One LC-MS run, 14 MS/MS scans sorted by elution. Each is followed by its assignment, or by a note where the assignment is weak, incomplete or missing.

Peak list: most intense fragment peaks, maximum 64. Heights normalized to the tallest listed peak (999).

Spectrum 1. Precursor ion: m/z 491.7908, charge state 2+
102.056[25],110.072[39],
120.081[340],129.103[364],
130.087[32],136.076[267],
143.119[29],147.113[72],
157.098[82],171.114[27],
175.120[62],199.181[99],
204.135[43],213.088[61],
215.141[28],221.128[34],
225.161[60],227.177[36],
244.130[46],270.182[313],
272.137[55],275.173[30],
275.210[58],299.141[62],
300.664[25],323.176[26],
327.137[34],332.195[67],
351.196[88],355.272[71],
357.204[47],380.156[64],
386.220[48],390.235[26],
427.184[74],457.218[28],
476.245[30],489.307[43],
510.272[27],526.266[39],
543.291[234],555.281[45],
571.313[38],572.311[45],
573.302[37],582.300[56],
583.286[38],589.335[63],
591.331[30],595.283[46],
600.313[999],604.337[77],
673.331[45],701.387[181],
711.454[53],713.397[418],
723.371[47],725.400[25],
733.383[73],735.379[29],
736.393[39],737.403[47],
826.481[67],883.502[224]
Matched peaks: 129.103 a2, 130.087 y1-NH3, 143.119 int. GL-CO, 147.113 y1, 157.098 b2, 171.114 int. GL, 199.181 int. LL-CO, 204.135 y2, 227.177 int. LL, 270.182 b3, 275.173 y3, 300.664 y7²⁺, 332.195 y4, 357.204 y8²⁺, 526.266 y6-NH3, 543.291 y6, 583.286 y7-NH3, 600.313 y7, 713.397 y8, 826.481 y9, 883.502 y10
Putative peptide: VGLLGPNGAGK (confidence 75%); or VGLIGPNGAGK (confidence 25%)
Mass alone cannot separate the I and L versions.

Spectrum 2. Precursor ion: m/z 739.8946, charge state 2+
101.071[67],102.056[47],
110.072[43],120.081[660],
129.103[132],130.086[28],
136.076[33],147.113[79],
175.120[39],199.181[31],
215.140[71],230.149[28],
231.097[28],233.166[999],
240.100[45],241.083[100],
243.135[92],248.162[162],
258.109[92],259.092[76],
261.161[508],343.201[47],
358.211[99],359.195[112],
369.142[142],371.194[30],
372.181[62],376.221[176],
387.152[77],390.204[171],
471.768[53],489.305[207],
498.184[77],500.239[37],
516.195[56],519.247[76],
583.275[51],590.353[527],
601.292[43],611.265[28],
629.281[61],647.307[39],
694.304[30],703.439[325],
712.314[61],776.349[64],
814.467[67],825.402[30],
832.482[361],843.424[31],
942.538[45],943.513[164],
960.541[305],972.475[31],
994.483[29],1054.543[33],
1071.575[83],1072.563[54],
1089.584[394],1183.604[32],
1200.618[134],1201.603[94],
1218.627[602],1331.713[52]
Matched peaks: 101.071 Imm-Q, 102.056 Imm-E, 120.081 Imm-F, 129.103 y1-H2O, 130.086 y1-NH3, 147.113 y1, 215.140 int. IT, 230.149 y2-H2O, 231.097 int. EE-CO, 233.166 a2, 240.100 int. EQ-H2O, 241.083 int. EE-H2O, 243.135 int. LE, 248.162 y2, 258.109 int. EQ, 259.092 int. EE, 261.161 b2, 343.201 int. TLQ, 358.211 y3-H2O, 359.195 y3-NH3, 369.142 int. EEQ-H2O, 371.194 int. QEI, 372.181 int. LEE, 376.221 y3, 387.152 int. EEQ, 390.204 b3, 471.768 y8-H2O²⁺, 489.305 y4, 500.239 int. LEEQ, 516.195 int. EEQE, 519.247 b4, 590.353 y5, 647.307 b5, 703.439 y6, 776.349 b6, 814.467 y7-H2O, 832.482 y7, 942.538 y8-H2O, 943.513 y8-NH3, 960.541 y8, 972.475 b8-H2O, 1071.575 y9-H2O, 1072.563 y9-NH3, 1089.584 y9, 1200.618 y10-H2O, 1201.603 y10-NH3, 1218.627 y10, 1331.713 y11
Putative peptide: FLEEQEITLQTK (confidence 99%)
Mass error: +5.6 ppm
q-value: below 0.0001

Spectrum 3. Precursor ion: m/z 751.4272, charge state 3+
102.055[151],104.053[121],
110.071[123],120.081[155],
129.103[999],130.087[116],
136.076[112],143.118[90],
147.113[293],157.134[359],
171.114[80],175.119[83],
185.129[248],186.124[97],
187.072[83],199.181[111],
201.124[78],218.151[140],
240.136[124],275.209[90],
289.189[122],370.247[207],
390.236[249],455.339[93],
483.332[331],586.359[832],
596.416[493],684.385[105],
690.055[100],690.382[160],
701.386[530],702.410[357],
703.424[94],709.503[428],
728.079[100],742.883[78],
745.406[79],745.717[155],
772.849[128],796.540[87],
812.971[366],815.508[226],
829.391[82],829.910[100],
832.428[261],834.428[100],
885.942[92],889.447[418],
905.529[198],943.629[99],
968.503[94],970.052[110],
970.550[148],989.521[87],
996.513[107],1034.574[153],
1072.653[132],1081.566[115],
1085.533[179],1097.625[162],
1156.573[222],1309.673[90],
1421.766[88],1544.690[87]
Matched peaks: 102.055 Imm-E, 129.103 y1-H2O, 130.087 y1-NH3, 147.113 y1, 157.134 a2, 185.129 b2, 275.209 y2, 586.359 y11²⁺, 690.055 y19³⁺, 702.410 y7, 812.971 y15²⁺, 815.508 y8, 905.529 y17²⁺, 970.052 y18²⁺, 970.550 y18²⁺+i, 1034.574 y19²⁺, 1072.653 y10, 1081.566 b10, 1309.673 b12
Putative peptide: ALEEGKPENIVEKIAEGAVKK (confidence 99%)
Mass error: +7.7 ppm
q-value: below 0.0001

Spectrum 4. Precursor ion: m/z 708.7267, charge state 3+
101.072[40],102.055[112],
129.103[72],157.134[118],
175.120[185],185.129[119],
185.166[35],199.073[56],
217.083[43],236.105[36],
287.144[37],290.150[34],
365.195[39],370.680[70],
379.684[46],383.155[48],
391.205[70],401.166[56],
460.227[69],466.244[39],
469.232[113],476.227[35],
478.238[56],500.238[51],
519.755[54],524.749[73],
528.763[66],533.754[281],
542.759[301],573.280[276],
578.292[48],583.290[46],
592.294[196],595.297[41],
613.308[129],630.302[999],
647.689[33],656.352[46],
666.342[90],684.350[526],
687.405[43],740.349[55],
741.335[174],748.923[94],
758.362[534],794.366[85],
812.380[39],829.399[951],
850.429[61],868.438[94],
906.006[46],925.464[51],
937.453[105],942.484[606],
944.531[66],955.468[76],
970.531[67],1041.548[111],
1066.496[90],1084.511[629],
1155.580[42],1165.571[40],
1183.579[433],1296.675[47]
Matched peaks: 102.055 Imm-E, 129.103 y1-H2O, 157.134 a2, 185.129 b2, 476.227 b9-NH3²⁺, 500.238 b5, 687.405 y7, 748.923 y14²⁺, 906.006 y17²⁺, 970.531 y18²⁺
Putative peptide: ALEEGKPENIVEKIAEGAVK (confidence 90%)
Mass error: +5.1 ppm
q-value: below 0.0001
Probably mixed in: GGLHTFAPSSEVIAQGPWDR, charge 3, m/z 709.02; its peaks: 175.120 y1, 290.150 y2, 365.195 b4, 466.244 b5, 573.280 y4, 613.308 b6, 630.302 y5, 684.350 b7, 758.362 y6, 829.399 y7, 868.438 b9, 942.484 y8, 955.468 b10, 1041.548 y9, 1084.511 b11, 1183.579 b12

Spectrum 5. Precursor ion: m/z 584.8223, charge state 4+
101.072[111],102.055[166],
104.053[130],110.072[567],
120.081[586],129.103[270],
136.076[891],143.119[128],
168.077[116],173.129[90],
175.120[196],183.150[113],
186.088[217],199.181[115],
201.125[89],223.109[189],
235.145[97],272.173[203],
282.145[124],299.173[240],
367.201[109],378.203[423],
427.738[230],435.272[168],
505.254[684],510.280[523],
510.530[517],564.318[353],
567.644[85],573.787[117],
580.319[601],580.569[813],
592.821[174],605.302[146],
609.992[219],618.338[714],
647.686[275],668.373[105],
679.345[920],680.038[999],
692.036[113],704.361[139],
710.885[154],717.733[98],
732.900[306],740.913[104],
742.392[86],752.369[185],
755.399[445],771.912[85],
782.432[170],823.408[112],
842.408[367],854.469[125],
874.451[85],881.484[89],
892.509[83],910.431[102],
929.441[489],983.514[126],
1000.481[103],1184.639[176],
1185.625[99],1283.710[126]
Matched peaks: 101.072 a1, 102.055 Imm-E, 110.072 Imm-H, 136.076 Imm-Y, 168.077 b2-H2O, 173.129 int. SI-CO, 175.120 y1, 186.088 b2, 201.125 int. SI, 282.145 b3-NH3, 299.173 b3, 378.203 y6²⁺, 427.738 y7²⁺, 505.254 y4, 510.280 y17⁴⁺, 510.530 y17⁴⁺+i, 573.787 y9²⁺, 580.319 parent-H2O⁴⁺, 580.569 parent-NH3⁴⁺, 609.992 y15³⁺, 618.338 y5, 647.686 y16³⁺, 668.373 b12-H2O²⁺, 680.038 y17³⁺, 717.733 y18³⁺, 732.900 b13-H2O²⁺, 755.399 y6, 771.912 y13²⁺, 782.432 b14-H2O²⁺, 854.469 y7, 983.514 y8
Putative peptide: QGLPLERPVSIYEVHLGSWR (confidence 99%)
Mass error: +7.0 ppm
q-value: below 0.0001

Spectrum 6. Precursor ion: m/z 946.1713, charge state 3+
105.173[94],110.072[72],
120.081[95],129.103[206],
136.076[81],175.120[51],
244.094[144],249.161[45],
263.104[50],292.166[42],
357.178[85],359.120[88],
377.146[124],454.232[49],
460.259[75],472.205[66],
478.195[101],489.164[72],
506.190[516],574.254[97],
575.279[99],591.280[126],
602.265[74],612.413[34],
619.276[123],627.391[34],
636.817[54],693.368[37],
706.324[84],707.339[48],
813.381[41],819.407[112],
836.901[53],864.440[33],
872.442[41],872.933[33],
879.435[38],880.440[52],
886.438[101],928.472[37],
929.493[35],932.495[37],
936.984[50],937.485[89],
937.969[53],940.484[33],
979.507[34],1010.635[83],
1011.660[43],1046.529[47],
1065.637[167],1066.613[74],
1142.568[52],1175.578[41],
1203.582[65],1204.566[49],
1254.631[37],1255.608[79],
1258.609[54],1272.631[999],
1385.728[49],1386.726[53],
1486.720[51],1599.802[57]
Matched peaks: 110.072 Imm-H, 120.081 Imm-F, 136.076 Imm-Y, 175.120 y1, 627.391 y5, 836.901 b14²⁺, 886.438 b15²⁺, 1065.637 y9, 1203.582 b9
Putative peptide: RGEYHYFIHPISDGVPLVEPELLR (confidence 60%); or something unlisted (confidence 40%)
Probably mixed in: FDNEIPENILMDANQK, charge 2, m/z 945.95; its peaks: 263.104 b2, 377.146 b3, 506.190 b4, 575.279 y5, 619.276 b5, 706.324 y6, 819.407 y7, 932.495 y8, 1175.578 y10, 1272.631 y11

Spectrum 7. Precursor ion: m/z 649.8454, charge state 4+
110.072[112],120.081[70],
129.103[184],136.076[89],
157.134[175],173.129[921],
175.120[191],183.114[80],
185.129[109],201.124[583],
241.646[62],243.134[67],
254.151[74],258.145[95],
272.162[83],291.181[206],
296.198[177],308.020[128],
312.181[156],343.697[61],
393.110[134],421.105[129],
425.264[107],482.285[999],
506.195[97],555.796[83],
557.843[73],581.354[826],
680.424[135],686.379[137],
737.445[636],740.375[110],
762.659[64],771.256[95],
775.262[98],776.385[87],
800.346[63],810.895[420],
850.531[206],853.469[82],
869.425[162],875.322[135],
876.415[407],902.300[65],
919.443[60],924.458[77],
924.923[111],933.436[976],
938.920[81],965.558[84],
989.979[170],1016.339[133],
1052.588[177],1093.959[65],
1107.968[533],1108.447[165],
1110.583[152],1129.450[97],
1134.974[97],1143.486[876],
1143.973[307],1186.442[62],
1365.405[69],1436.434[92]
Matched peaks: 110.072 Imm-H, 120.081 Imm-F, 129.103 y1-H2O, 136.076 Imm-Y, 157.134 a2, 185.129 b2, 555.796 y10²⁺, 740.375 b7, 1110.583 y10
Putative peptide: ALGHVDFLAQGTLYPDVIESVSHK (confidence 60%); or something unlisted (confidence 40%)

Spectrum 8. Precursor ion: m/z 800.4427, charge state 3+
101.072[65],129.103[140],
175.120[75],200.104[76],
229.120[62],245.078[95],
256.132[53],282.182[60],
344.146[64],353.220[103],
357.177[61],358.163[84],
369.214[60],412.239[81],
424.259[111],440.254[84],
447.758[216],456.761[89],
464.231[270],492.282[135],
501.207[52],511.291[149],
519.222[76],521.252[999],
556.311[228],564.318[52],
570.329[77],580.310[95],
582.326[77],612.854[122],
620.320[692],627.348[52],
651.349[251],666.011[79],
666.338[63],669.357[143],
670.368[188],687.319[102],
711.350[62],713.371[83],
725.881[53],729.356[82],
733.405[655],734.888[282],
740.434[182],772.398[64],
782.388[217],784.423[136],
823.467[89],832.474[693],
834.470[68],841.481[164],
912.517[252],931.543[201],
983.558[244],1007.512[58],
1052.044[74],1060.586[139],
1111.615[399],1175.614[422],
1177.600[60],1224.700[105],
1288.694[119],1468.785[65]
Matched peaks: 101.072 Imm-Q, 175.120 y1, 200.104 int. AQ, 229.120 int. ID, 245.078 int. DE, 344.146 int. DEV, 357.177 int. QID, 358.163 int. IDE, 412.239 b9-H2O²⁺, 447.758 b10-H2O²⁺, 456.761 b10²⁺, 464.231 y4, 492.282 b11²⁺, 521.252 y5, 556.311 b12²⁺, 570.329 b6, 612.854 b13²⁺, 620.320 y6, 627.348 b7, 670.368 b14²⁺, 725.881 b15-H2O²⁺, 733.405 y7, 734.888 b15²⁺, 740.434 b8, 784.423 b16²⁺, 823.467 b9-H2O, 832.474 y8, 841.481 b9, 912.517 b10, 931.543 y9, 983.558 b11, 1060.586 y10, 1111.615 b12, 1175.614 y11, 1224.700 b13, 1288.694 y12
Putative peptide: KALADAGLTAAQIDEVVLVGGMTR (confidence 99%)
Mass error: +7.2 ppm
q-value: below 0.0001

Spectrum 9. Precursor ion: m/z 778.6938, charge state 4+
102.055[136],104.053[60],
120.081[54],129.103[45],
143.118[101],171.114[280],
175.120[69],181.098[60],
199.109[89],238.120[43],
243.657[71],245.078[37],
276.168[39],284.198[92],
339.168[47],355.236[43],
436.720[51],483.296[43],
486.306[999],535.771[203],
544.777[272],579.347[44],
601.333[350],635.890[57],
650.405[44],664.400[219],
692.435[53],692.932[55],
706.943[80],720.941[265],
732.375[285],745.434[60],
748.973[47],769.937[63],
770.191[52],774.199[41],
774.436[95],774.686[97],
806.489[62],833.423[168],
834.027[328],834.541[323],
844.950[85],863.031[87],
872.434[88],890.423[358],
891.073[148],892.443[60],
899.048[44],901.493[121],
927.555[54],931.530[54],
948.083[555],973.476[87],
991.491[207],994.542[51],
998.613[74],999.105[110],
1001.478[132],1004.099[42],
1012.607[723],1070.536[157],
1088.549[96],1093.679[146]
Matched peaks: 102.055 Imm-E, 104.053 Imm-M, 143.118 a2, 171.114 b2, 175.120 y1, 181.098 int. PT-H2O, 199.109 int. PT, 243.657 y4²⁺, 245.078 int. DE, 276.168 y2, 284.198 b3, 355.236 b4, 436.720 y8-H2O²⁺, 483.296 b5, 486.306 y4, 535.771 y10-H2O²⁺, 544.777 y10²⁺, 601.333 y5, 664.400 b12²⁺, 720.941 b13²⁺, 732.375 y6, 774.436 parent-NH3⁴⁺, 774.686 parent-NH3⁴⁺+i, 833.423 y7, 834.027 b15²⁺, 872.434 y8-H2O, 948.083 b17²⁺, 973.476 y9-H2O, 991.491 y9, 1004.099 b18-NH3²⁺, 1012.607 b18²⁺, 1070.536 y10-H2O, 1088.549 y10, 1093.679 b10
Putative peptide: VALAQVLIREPHLILLDEPTGTMDPITR (confidence 99%)
Mass error: +9.6 ppm
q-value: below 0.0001

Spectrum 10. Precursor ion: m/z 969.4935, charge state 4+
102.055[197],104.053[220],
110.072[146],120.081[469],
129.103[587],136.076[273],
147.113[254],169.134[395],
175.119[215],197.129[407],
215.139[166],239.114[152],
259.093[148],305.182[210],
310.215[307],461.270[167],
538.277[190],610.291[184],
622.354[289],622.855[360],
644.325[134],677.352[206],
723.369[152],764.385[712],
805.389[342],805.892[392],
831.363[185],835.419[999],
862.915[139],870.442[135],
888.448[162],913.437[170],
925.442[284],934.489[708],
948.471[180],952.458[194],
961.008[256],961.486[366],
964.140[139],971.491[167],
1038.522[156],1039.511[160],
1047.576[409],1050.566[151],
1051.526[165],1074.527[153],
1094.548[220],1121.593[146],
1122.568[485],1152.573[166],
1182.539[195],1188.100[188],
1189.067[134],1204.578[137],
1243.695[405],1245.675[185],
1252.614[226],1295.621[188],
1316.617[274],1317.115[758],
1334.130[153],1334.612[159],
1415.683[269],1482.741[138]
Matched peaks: 102.055 Imm-E, 104.053 Imm-M, 110.072 Imm-H, 120.081 Imm-F, 129.103 y1-H2O, 147.113 y1, 239.114 b2, 305.182 y3, 310.215 int. PVL, 461.270 y5, 610.291 b6, 622.354 y13²⁺, 622.855 y13²⁺+i, 677.352 y7, 723.369 b7, 764.385 y8, 835.419 y9, 925.442 b9, 934.489 y10, 1038.522 b10, 1047.576 y11, 1051.526 y32³⁺, 1152.573 b12, 1243.695 y13, 1316.617 b26²⁺, 1317.115 b26²⁺+i
Putative peptide: THTNGVLSDIGGFGGLFKPDTAGMEEPVLVASTDGVGTK (confidence 90%)
Mass error: +9.1 ppm
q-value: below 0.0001

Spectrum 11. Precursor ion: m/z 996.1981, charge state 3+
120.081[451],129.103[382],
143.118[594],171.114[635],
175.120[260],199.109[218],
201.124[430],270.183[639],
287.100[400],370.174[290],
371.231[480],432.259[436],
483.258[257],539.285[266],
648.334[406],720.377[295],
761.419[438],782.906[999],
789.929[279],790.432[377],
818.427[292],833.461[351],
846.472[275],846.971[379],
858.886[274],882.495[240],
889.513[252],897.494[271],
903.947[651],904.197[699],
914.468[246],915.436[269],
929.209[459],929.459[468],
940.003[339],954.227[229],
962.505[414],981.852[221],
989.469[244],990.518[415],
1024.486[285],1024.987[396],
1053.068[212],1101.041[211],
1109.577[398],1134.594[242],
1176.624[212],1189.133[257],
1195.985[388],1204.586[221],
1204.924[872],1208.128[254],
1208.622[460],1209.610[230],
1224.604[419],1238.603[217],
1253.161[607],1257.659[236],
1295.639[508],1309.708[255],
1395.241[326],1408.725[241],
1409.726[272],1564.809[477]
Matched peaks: 120.081 Imm-F, 171.114 a2, 175.120 y1, 199.109 b2, 270.183 int. GVI, 370.174 b4, 483.258 b5, 720.377 y6, 782.906 y14²⁺, 789.929 b15²⁺, 790.432 b15²⁺+i, 833.461 y7, 846.472 b16²⁺, 846.971 b16²⁺+i, 962.505 y8, 990.518 parent-NH3³⁺, 1109.577 y9, 1224.604 y10, 1295.639 y11, 1408.725 y12, 1409.726 y12+i, 1564.809 y14
Putative peptide: TPGNIQAIRPMKDGVIADFEITEAMLR (confidence 90%)
Mass error: +10.3 ppm
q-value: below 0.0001

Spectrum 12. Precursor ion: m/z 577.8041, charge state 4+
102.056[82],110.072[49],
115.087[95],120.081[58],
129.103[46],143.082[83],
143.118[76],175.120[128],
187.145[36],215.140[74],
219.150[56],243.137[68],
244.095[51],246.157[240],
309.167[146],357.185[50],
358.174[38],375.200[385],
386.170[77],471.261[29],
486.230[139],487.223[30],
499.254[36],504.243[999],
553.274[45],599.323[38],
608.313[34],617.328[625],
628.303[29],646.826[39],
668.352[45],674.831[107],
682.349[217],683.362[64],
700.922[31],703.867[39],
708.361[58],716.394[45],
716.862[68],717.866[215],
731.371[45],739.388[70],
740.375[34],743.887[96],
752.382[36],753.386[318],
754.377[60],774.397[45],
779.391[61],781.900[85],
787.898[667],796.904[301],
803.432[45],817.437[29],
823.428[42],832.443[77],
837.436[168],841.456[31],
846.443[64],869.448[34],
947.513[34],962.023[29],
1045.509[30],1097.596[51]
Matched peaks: 102.056 Imm-E, 110.072 Imm-H, 115.087 a2, 143.082 b2, 175.120 y1, 215.140 int. EL-CO, 243.137 int. EL, 244.095 int. NE, 246.157 y2, 309.167 y5²⁺, 357.185 y3-H2O, 358.174 y3-NH3, 375.200 y3, 386.170 b4, 471.261 a5, 486.230 y4-H2O, 487.223 y4-NH3, 499.254 b5, 504.243 y4, 599.323 y5-H2O, 617.328 y5, 628.303 b6, 682.349 b12²⁺, 716.394 y6, 717.866 b13²⁺, 753.386 b14²⁺, 787.898 b15-H2O²⁺, 796.904 b15²⁺, 803.432 y7, 832.443 y15-NH3²⁺, 837.436 b16-H2O²⁺, 846.443 b16²⁺, 962.023 y17²⁺, 1097.596 b10
Putative peptide: AANELEKLLDHEAASVLEEAR (confidence 99%)
Mass error: +7.2 ppm
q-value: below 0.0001

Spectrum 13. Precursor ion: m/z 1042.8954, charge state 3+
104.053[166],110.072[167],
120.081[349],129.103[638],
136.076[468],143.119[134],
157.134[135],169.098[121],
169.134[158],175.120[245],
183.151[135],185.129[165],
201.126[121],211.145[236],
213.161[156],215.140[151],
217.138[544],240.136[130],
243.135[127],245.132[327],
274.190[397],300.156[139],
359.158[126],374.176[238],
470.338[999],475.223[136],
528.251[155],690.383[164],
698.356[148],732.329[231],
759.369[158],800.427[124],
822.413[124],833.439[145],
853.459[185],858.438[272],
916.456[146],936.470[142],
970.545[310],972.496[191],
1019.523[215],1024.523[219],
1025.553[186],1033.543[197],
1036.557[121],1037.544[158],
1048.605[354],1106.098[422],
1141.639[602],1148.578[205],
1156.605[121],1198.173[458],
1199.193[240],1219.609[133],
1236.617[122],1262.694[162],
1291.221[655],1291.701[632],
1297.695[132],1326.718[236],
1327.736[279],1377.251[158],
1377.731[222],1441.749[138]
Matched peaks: 104.053 Imm-M, 120.081 Imm-F, 129.103 y1-H2O, 157.134 int. IA-CO, 183.151 int. PL-CO, 185.129 int. IA, 211.145 int. PL, 213.161 int. VL, 215.140 int. LE-CO, 217.138 a2, 243.135 int. LE, 245.132 b2, 300.156 int. GEI, 359.158 int. ETAG, 374.176 b3, 470.338 y4, 475.223 b4, 528.251 b5-H2O, 732.329 b7, 800.427 y15²⁺, 916.456 b9, 970.545 y18²⁺, 1048.605 y20²⁺, 1106.098 y21²⁺, 1141.639 y22²⁺, 1198.173 y23²⁺, 1262.694 y24²⁺, 1291.221 y25²⁺, 1326.718 y26²⁺, 1327.736 y12, 1377.251 y27²⁺, 1441.749 y28²⁺
Putative peptide: MLETAGEIADGVLINASNPKDFEAAVPLIK (confidence 90%)
Mass error: +10.4 ppm
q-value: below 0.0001

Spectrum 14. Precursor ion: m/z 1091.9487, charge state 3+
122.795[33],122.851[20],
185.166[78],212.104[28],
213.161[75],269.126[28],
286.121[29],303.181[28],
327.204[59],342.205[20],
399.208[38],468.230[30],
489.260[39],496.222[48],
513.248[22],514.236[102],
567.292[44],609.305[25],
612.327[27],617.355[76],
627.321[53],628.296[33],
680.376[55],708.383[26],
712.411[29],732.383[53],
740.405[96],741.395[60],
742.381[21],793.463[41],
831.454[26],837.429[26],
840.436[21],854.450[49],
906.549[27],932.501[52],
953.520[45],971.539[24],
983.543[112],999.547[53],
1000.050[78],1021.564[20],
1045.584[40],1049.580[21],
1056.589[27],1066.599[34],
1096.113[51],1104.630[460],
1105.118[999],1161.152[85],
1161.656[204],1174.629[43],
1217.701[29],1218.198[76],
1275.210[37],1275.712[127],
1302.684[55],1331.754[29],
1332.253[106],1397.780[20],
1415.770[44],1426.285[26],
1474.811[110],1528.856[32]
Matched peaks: 185.166 a2, 213.161 b2, 269.126 int. NPG, 286.121 int. PGM, 303.181 y3, 327.204 b3, 342.205 int. LDL, 399.208 int. PGML, 489.260 y4, 514.236 int. PGMLD, 612.327 b6, 617.355 y5, 627.321 int. PGMLDL, 708.383 y12²⁺, 732.383 y6, 831.454 y7, 840.436 b8, 932.501 y8, 953.520 b9, 999.547 y19²⁺, 1000.050 y19²⁺+i, 1045.584 y9, 1049.580 b10-NH3, 1066.599 b10, 1096.113 y21-NH3²⁺, 1161.152 y22²⁺, 1161.656 y22²⁺+i, 1174.629 y10, 1217.701 y23²⁺, 1218.198 y23²⁺+i, 1275.210 y24²⁺, 1302.684 y11, 1331.754 y25²⁺, 1415.770 y12, 1528.856 y13
Putative peptide: LVNPGMLDLLPLGGGGQILLQELTVDKWAGR (confidence 99%)
Mass error: +8.8 ppm
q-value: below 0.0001

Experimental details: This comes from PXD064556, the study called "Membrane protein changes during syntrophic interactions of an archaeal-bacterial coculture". Species listed for the study: Nitratidesulfovibrio vulgaris str. Hildenborough and Methanococcus maripaludis S2. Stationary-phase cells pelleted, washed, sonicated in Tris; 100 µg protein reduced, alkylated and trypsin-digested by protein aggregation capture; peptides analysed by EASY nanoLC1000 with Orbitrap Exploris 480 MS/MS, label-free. Recorded for this sample: material: whole cells; medium: CCMA medium, anaerobic, 37 °C; time: stationary phase. The sample was digested using trypsin. Instrument: Orbitrap Exploris 480; fragmentation: HCD.